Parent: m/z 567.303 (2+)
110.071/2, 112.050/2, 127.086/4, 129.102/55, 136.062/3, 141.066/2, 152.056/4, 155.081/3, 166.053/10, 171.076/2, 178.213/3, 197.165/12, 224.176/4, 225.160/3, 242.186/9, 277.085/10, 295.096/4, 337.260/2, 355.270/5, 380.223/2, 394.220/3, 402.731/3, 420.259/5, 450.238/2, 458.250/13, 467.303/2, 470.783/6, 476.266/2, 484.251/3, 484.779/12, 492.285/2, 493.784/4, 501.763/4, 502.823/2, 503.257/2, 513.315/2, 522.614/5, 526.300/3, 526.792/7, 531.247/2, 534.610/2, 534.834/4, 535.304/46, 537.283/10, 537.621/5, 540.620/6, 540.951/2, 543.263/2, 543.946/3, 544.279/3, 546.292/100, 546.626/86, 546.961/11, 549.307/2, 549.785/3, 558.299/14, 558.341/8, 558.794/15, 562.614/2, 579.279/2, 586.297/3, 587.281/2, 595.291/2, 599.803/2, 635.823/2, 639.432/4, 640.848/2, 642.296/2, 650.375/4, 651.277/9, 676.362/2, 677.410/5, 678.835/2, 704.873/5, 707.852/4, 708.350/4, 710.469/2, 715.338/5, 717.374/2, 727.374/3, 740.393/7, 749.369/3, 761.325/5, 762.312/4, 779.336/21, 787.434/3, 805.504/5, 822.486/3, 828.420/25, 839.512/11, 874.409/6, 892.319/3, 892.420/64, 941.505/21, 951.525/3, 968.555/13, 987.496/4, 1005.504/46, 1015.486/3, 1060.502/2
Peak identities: y(1) (166.053) | b(2)-18 (224.176) | b(2)-17 (225.160) | b(2) (242.186) | y(2)-18 (277.085) | y(2) (295.096) | b(3)-18 (337.260) | b(3) (355.270) | b(7)^2 (420.259) | b(8)-17^2 (476.266) | b(8)^2 (484.779) | y(8)^2 (503.257) | parent-64^2 (535.304) | parent-18^2 (558.299) | parent-17^2 (558.794) | y(5)-64 (587.281) | b(5) (639.432) | y(5) (651.277) | b(6) (710.469) | y(6)-64 (715.338) | y(6)-18 (761.325) | y(6)-17 (762.312) | y(6) (779.336) | b(7)-17 (822.486) | y(7)-64 (828.420) | b(7) (839.512) | y(7)-18 (874.409) | y(7) (892.420) | y(8)-64 (941.505) | b(8)-17 (951.525) | b(8) (968.555) | y(8)-18 (987.496) | y(8) (1005.504)
Putative peptide: KLIQRAEEM(ox) 99%
Theoretical neutral mass: 1132.5910 Da
Bonds covered: 8 of 8
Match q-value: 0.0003

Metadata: Organism(s): Homo sapiens. Sample conditions: extract: HLA-I bound peptides (immunoprecipitation). The workflow contained no protease digestion step. Precursors were fragmented using HCD; instrument: Orbitrap Fusion Lumos.